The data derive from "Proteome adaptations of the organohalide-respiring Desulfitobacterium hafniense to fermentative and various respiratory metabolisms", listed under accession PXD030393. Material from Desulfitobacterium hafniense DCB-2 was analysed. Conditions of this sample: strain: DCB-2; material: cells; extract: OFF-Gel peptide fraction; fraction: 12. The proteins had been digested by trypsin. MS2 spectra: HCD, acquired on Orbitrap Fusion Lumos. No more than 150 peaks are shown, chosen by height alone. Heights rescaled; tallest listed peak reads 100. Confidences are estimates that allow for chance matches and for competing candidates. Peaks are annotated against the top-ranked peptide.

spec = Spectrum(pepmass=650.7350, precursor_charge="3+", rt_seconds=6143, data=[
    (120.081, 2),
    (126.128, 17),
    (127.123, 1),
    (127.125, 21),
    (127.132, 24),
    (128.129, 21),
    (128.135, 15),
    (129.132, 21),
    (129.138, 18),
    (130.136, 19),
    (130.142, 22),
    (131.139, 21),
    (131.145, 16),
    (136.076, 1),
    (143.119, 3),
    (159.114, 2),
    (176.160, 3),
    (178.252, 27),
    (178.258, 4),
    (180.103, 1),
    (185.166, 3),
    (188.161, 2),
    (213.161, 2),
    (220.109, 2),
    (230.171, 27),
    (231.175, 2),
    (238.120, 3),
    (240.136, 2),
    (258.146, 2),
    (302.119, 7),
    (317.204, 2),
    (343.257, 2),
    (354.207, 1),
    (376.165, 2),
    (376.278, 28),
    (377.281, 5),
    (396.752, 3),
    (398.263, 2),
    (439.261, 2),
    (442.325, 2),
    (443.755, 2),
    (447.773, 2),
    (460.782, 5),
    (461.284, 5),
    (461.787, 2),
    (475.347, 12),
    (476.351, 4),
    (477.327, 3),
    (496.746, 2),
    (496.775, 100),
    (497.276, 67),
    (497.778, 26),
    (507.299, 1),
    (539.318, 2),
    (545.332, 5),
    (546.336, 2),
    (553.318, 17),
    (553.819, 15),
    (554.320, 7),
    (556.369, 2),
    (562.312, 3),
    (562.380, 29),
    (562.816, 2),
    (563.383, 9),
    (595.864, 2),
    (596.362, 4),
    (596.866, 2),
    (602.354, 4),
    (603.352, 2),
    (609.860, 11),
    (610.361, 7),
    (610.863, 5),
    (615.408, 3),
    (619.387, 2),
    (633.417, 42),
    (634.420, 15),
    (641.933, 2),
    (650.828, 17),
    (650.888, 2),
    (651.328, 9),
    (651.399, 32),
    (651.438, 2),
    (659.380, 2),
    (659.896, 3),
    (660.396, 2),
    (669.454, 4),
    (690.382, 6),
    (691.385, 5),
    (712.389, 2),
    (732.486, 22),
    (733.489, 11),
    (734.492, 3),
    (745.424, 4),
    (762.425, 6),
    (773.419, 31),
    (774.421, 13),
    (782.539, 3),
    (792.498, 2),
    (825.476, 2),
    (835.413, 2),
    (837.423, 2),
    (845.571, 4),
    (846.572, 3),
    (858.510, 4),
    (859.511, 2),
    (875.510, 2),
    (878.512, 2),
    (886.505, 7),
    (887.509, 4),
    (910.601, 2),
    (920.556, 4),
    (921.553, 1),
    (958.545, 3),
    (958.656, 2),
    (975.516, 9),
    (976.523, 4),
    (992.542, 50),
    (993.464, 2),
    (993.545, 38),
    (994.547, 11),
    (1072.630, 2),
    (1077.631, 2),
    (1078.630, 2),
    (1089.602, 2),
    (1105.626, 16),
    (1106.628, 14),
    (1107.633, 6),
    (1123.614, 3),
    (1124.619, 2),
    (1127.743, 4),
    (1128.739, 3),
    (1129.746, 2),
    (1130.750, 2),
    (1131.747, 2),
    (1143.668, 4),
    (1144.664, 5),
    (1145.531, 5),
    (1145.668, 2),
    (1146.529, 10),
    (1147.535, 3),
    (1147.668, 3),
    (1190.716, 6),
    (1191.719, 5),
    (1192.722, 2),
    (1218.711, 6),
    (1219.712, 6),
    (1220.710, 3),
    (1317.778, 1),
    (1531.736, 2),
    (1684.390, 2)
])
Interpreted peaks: 376.278 (y1 +K[TMT6plex]); 475.347 (y2 +V); 562.380 (y3 +S); 633.417 (y4 +A); 732.486 (y5 +V); 845.571 (y6 +I); 958.656 (y7 +I); 354.207 (b4²⁺); 439.261 (b6²⁺ +IG); 992.542 (b7 +D); 496.775 (b7²⁺); 1105.626 (b8 +I); 553.318 (b8²⁺); 1218.711 (b9 +I); 609.860 (b9²⁺); 1317.778 (b10 +V); 615.408 (y4-H2O); 690.382 (b4-NH3); 975.516 (b7-NH3); 1077.631 (a8); 1190.716 (a9); 185.166 (IV-CO internal); 213.161 (IV internal); 240.136 (SIG-H2O internal); 258.146 (SIG internal); 136.076 (imm(Y)); 230.171 (cleaved tag); 126.128 (reporter); 127.123 (reporter); 127.125 (reporter); 127.132 (reporter); 128.129 (reporter); 128.135 (reporter); 129.132 (reporter); 129.138 (reporter); 130.136 (reporter); 130.142 (reporter); 131.139 (reporter); 131.145 (reporter); 231.175 (cleaved tag+i); 377.281 (y1+i); 476.351 (y2+i); 497.276 (b7²⁺+i); 497.778 (b7²⁺+2i); 553.819 (b8²⁺+i); 554.320 (b8²⁺+2i); 563.383 (y3+i); 610.361 (b9²⁺+i); 610.863 (b9²⁺+2i); 634.420 (y4+i); 733.489 (y5+i); 734.492 (y5+2i); 846.572 (y6+i); 976.523 (b7-NH3+i); 993.545 (b7+i); 994.547 (b7+2i); 1078.630 (a8+i); 1106.628 (b8+i); 1107.633 (b8+2i); 1191.719 (a9+i); 1192.722 (a9+2i); 1219.712 (b9+i); 1220.710 (b9+2i)
Call: [TMT6plex]-RYASIGDIIVASVK[TMT6plex]
Assignment confidence: near certain
Modifications: a TMT 6/10/11-plex tag on the N-terminus and a TMT 6/10/11-plex tag on K14 | Theoretical neutral mass: 1949.1715 Da | Mass error: +6.0 ppm | Explained intensity: 71% | Bonds covered: 9 of 13 | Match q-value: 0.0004 | Neutral mass: 1949.183 Da